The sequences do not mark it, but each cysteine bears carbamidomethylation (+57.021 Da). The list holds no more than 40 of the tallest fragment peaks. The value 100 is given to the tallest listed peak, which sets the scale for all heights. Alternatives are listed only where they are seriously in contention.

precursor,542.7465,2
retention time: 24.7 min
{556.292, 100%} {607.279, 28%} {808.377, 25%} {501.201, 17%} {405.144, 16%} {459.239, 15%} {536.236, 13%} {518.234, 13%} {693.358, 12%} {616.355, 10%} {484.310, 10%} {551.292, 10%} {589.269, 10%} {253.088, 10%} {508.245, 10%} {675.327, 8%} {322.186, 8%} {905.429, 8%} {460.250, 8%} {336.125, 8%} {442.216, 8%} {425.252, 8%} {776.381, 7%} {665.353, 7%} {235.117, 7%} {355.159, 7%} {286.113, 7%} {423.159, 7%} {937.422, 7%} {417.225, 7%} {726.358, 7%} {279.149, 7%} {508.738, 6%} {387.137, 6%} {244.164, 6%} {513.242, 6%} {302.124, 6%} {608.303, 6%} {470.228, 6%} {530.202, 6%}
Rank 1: FEDHPHFR
Match confidence: 99%
PTMs: none
Chemical formula: C50H65N15O13
Intensity explained: 37%
Cleavages seen: 6 of 7
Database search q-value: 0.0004
Termini: one end was not made by the enzyme
Order taken from the database: F7-R8
Ion assignments:
y2 322.186
y3-NH3 442.216
y3 459.239
y4 556.292
y5 693.358
y6 808.377
y7 937.422

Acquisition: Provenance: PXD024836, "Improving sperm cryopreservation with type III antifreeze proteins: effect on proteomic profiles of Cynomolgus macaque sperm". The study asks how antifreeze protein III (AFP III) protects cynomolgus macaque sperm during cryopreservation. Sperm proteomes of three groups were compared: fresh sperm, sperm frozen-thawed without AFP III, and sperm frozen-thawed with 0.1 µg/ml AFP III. The sample: organism: Macaca fascicularis; material: sperm. Digest: trypsin. Run on timsTOF Pro.